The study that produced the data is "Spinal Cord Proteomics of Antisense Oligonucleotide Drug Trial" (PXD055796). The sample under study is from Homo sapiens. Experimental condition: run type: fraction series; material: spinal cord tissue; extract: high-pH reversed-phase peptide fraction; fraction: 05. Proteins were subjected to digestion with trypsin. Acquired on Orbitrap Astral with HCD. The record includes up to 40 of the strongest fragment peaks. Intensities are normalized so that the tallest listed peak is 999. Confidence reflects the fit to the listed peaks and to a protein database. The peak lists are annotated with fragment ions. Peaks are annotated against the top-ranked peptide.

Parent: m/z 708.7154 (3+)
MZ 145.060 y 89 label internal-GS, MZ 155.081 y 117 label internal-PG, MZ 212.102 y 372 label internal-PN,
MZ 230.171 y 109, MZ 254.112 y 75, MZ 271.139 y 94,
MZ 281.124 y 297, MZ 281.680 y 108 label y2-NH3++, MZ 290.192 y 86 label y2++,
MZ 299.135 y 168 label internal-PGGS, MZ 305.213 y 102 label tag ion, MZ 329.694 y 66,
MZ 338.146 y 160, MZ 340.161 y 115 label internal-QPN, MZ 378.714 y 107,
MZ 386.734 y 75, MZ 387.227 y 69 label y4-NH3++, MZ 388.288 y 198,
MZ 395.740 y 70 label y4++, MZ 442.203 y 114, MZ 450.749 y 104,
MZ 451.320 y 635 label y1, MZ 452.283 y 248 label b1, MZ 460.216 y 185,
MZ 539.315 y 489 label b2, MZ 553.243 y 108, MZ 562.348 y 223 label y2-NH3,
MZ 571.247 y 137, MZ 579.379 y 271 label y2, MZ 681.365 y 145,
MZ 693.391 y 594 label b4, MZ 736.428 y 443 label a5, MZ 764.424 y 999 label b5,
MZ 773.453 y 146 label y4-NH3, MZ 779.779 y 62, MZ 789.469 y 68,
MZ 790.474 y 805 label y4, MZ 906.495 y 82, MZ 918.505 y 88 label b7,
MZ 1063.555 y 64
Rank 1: [TMTpro]-FSPGAPGGSGSQPNQK[TMTpro] (prob. 99%)
Modified residues: a TMTpro tag on the N-terminus and a TMTpro tag on K16
Calculated monoisotopic mass: 2123.1257 Da
Error: -0.6 ppm
Cleavages seen: 8 of 15
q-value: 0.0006
Protein: Zyxin (ZYX, Q15942)
Residues: 280-295
Protein's organism: Homo sapiens
Observed mass: 2123.124 Da